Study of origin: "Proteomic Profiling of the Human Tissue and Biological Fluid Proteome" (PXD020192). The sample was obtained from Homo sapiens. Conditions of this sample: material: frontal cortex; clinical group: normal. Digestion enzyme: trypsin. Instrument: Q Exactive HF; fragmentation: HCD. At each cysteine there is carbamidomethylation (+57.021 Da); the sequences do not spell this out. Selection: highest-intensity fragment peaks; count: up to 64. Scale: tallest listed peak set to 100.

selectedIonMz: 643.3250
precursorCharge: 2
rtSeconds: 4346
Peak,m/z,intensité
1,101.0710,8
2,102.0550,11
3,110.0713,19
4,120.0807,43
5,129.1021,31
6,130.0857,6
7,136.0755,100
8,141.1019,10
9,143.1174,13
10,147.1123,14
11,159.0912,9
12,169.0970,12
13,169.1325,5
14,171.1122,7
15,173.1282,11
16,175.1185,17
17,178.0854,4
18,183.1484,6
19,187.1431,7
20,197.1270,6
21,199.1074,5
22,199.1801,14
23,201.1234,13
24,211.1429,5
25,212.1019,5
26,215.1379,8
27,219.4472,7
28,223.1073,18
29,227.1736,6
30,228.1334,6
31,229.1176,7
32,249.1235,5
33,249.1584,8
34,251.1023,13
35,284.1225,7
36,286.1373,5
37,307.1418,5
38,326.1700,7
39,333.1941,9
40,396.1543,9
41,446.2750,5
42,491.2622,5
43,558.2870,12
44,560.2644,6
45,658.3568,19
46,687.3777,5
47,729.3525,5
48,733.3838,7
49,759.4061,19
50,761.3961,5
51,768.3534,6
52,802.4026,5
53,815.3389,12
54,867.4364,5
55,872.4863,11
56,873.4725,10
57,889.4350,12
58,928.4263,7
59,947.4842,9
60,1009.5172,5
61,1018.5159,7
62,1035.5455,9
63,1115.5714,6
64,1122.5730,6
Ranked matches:
  YSYLTPDLWK (0.99)
Calculated monoisotopic mass: 1284.6390 Da; Explained intensity: 41%; Bond coverage: 8 of 9; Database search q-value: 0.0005; Source protein: Small ribosomal subunit protein uS5 (RPS2, P15880)
Ions assigned:
y1 147.1123
y2 333.1941
y3 446.2750
y5 658.3568
y6 759.4061
y7 872.4863
y8 1035.5455
y9 1122.5730
b2 251.1023
y1-H2O 129.1021
y1-NH3 130.0857
y8-NH3 1018.5159
b3-H2O 396.1543
a2 223.1073
internal-PDL 326.1700
Imm-Y 136.0755
Imm-W 159.0912